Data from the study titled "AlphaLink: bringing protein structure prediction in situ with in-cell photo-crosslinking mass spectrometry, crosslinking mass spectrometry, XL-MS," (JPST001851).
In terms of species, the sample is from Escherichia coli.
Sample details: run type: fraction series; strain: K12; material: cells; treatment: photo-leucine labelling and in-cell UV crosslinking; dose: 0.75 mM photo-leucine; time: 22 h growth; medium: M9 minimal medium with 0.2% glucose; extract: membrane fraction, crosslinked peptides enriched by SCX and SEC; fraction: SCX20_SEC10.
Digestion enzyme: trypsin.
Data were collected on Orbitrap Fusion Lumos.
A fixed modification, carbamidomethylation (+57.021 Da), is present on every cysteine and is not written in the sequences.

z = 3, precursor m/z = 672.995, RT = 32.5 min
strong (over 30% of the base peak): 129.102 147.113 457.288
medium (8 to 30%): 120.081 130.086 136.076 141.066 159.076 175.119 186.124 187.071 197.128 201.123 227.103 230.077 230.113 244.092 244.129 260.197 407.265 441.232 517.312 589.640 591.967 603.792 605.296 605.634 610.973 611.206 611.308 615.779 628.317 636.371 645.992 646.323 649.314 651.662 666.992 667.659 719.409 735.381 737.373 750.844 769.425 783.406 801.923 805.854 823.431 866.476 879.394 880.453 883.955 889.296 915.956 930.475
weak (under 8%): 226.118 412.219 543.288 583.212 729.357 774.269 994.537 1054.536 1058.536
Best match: ADGGDKGKTEQFM[Oxidation]TQFLK
Match probability: 0.99
Not ruled out: -
Formula: C87H137N23O30S
Calculated mass: 2015.9622 Da
Intensity explained: 51%
Cleavages seen: 12 of 17
Protein match: Thiosulfate-binding protein (cysP, P16700)
Residues: 172-189
Protein's organism: Escherichia coli
Annotated peaks:
  129.102 y1-18
  147.113 y1
  651.662 parent-64^3+
  187.071 b2
  120.081 Imm-F
  611.308 y16^3+ 13C
  783.406 y6
  260.197 y2
  159.076 a2
  130.086 y1-17
  866.476 y7-64
  930.475 y7
  636.371 y5
  610.973 y16^3+
  805.854 b15^2+
  915.956 y16^2+
  666.992 parent-18^3+
  719.409 y6-64
  407.265 y3
  244.092 b3
  591.967 y15^3+
  883.955 y16-64^2+
  230.077 internal DGG
  649.314 y17^3+
  737.373 y12^2+
  879.394 b16^2+
  517.312 y4-18
  994.537 y8-64
  729.357 b8
  1058.536 y8